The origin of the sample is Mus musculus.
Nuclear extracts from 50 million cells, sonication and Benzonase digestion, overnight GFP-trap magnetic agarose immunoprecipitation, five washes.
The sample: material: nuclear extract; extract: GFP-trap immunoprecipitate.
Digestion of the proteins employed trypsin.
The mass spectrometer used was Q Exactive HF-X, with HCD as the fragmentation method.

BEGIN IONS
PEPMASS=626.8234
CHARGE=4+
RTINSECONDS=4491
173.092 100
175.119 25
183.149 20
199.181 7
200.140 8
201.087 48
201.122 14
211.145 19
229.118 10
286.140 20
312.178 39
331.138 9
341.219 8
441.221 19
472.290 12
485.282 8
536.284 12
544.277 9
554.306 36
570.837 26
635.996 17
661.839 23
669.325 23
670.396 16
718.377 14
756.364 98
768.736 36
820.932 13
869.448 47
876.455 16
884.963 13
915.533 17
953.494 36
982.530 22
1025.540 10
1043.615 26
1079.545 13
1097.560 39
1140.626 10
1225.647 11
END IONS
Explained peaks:
y1	175.119
y2	312.178
y3	441.221
y4	554.306
y5	669.325
y6	756.364
y7	869.448
y8	982.530
y9	1097.560
y10	1225.647
y14++	820.932
y15++	884.963
y16++	953.494
y16+++	635.996
y20+++	768.736
b2	201.087
y9-H2O	1079.545
y15-NH3++	876.455
a2	173.092
int SL	201.122
int DL	229.118
int GDL	286.140
ID: AEGDLIHQSQSLKDLISDLEHR
Confidence: 0.99
Alternative assignments: none
Explained intensity: 73%; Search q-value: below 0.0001; Organism: Mus musculus; Measured neutral mass: 2503.264 Da